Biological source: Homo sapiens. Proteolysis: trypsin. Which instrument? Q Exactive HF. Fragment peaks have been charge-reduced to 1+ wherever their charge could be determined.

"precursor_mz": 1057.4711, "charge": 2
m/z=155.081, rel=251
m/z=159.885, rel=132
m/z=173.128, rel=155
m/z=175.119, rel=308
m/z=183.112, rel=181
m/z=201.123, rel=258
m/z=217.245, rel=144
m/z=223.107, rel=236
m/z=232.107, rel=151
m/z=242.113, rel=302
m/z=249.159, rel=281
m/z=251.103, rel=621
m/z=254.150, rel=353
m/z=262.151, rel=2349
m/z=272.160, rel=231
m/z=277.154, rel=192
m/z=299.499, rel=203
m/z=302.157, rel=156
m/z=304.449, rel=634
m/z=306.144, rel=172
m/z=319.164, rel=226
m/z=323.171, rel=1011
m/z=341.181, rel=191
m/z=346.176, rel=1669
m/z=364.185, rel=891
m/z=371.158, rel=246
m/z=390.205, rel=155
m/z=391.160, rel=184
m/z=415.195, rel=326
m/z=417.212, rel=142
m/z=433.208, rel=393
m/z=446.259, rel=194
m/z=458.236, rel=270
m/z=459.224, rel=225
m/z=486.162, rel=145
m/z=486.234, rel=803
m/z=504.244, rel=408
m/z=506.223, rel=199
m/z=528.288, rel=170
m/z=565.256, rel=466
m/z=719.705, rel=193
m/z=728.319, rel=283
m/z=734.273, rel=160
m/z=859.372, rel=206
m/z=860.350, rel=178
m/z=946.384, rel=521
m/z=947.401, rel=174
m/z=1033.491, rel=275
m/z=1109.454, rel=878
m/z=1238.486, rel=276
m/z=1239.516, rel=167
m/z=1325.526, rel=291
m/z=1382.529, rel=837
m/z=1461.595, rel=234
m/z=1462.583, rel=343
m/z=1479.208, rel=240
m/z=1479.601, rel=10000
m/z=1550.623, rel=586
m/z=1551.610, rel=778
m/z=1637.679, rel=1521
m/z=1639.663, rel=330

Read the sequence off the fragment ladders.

The precursor's neutral mass is 2112.928 Da, given m/z 1057.4711 and charge 2+.

Here is the y series, read from the C-terminus and starting from water plus a proton (19.018):
y1 175.119: +156.101 = R
y2 262.151: +87.032 = S
y? 565.256: +303.105 = a gap that this step does not resolve
y? 728.319: +163.063 = Y
y? 859.372: +131.053 = M
y? 946.384: +87.012 = S
y? 1109.454: +163.070 = Y
y? 1238.486: +129.032 = E
y? 1325.526: +87.040 = S
y? 1382.529: +57.003 = G
y? 1479.601: +97.072 = P
y? 1550.623: +71.022 = A
End of the y ladder to MH+: 563.31 = a gap that this step does not resolve

b series, N-terminal residue first, counted from a proton (1.007):
b2 201.123: +200.116 = a gap that may be L/I + S, or T + V (this step gives no order)
b3 364.185: +163.062 = Y

Across the two ladders, b 364.185 to the complement of y 1550.623: 200.13 = a gap that may be L/I + S, or T + V (this step gives no order)

From these steps alone: {200.116}Y{200.13}APGSEYSMY{303.105}SR.

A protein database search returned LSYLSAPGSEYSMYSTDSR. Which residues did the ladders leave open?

200.116 = LS (calculated 200.116)
200.13 = LS (calculated 200.116)
303.105 = STD (calculated 303.107)
Whole peptide: calculated 2112.931 Da, measured 2112.928.

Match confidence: 99%
Peak identities: {"155.081": "internal PG", "173.128": "a(2)", "175.119": "y(1)", "183.112": "b(2)-H2O", "201.123": "b(2)", "223.107": "internal SY-CO", "242.113": "internal PGS", "249.159": "internal YL-CO", "251.103": "internal SY", "254.150": "internal LSA-H2O", "262.151": "y(2)", "272.160": "internal LSA", "277.154": "internal YL", "346.176": "b(3)-H2O", "364.185": "b(3)", "371.158": "internal PGSE", "565.256": "y(5)", "728.319": "y(6)", "859.372": "y(7)", "946.384": "y(8)", "1109.454": "y(9)", "1238.486": "y(10)", "1325.526": "y(11)", "1382.529": "y(12)", "1461.595": "y(13)-H2O", "1462.583": "y(13)-NH3", "1479.601": "y(13)", "1550.623": "y(14)", "1637.679": "y(15)"}